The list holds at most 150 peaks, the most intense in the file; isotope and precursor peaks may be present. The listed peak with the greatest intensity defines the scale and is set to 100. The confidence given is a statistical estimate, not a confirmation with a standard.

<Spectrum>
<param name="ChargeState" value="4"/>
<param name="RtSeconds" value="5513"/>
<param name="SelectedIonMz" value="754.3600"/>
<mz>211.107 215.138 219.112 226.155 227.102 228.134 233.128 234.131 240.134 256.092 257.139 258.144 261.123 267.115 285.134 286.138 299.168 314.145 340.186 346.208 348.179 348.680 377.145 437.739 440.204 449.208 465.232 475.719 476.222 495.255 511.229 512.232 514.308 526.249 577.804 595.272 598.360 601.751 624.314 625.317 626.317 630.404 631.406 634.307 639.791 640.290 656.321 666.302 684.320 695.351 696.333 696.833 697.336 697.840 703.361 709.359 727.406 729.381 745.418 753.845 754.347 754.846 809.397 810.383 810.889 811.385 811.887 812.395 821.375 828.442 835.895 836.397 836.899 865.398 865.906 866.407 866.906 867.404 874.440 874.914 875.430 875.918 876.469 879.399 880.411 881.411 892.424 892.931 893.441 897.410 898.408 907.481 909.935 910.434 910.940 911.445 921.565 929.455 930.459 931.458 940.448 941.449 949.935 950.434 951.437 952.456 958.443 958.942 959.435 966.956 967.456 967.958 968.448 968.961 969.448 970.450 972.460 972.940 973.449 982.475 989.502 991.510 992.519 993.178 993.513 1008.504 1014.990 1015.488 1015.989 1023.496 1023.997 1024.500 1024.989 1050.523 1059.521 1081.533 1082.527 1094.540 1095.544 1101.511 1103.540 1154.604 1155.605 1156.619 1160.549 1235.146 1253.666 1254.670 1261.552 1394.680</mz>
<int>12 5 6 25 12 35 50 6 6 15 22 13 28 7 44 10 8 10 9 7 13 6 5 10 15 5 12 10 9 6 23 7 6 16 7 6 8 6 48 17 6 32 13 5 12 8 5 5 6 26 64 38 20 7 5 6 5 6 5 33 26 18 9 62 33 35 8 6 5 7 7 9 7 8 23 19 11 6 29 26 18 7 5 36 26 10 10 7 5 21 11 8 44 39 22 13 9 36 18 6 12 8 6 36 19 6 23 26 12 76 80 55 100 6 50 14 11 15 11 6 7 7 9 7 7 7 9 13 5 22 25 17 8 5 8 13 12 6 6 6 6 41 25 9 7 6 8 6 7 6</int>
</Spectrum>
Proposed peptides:
- HFPELADSAINAQLDLC[Carbamidomethyl]EDEDVSIRR via the M+1 peak, 0.90
Modified residues: carbamidomethylation on C17
Theoretical neutral mass: 3012.4247 Da
Cleavages seen: 15 of 25
Source protein: Apoptosis inhibitor 5 (API5, Q9BZZ5)
Taxon: Homo sapiens
Identified fragments:
mz,ion
630.404,y5
437.739,y7²⁺
989.502,y8
495.255,y8²⁺
639.791,y10²⁺
696.333,y11²⁺
909.935,y15²⁺
966.956,y16²⁺
1023.496,y17²⁺
285.134,b2
511.229,b4
624.314,b5
695.351,b6
348.179,b6²⁺
810.383,b7
897.410,b8
449.208,b8²⁺
968.448,b9
1081.533,b10
1394.680,b13
514.308,y4-NH3
1101.511,y9-NH3
1261.552,y10-NH3
865.906,y14-NH3²⁺
958.443,y16-NH3²⁺
1014.990,y17-NH3²⁺
879.399,b8-H2O
440.204,b8-H2O²⁺
950.434,b9-H2O
475.719,b9-H2O²⁺
257.139,a2
940.448,a9
227.102,PE internal
228.134,IN internal
314.145,NAQ internal
340.186,PEL internal
526.249,PELAD internal
286.138,b2 iso1
348.680,b6²⁺ iso1
476.222,b9-H2O²⁺ iso1
512.232,b4 iso1
625.317,b5 iso1
626.317,b5 iso2
631.406,y5 iso1
640.290,y10²⁺ iso1
696.833,y11²⁺ iso1
697.336,y11²⁺ iso2
697.840,y11²⁺ iso3
811.385,b7 iso1
812.395,b7 iso2
866.407,y14-NH3²⁺ iso1
866.906,y14-NH3²⁺ iso2
867.404,y14-NH3²⁺ iso3
898.408,b8 iso1
910.434,y15²⁺ iso1
910.940,y15²⁺ iso2
911.445,y15²⁺ iso3
941.449,a9 iso1
951.437,b9-H2O iso1
958.942,y16-NH3²⁺ iso1
959.435,y16-NH3²⁺ iso2
967.456,y16²⁺ iso1
967.958,y16²⁺ iso2
969.448,b9 iso1
970.450,b9 iso2
1015.488,y17-NH3²⁺ iso1
1015.989,y17-NH3²⁺ iso2
1023.997,y17²⁺ iso1
1024.500,y17²⁺ iso2
1082.527,b10 iso1

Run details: The sample originates from Homo sapiens. Experimental condition: material: cultured cells; fraction: HILIC fraction 14. Protease used: trypsin. Ion dissociation was performed by HCD.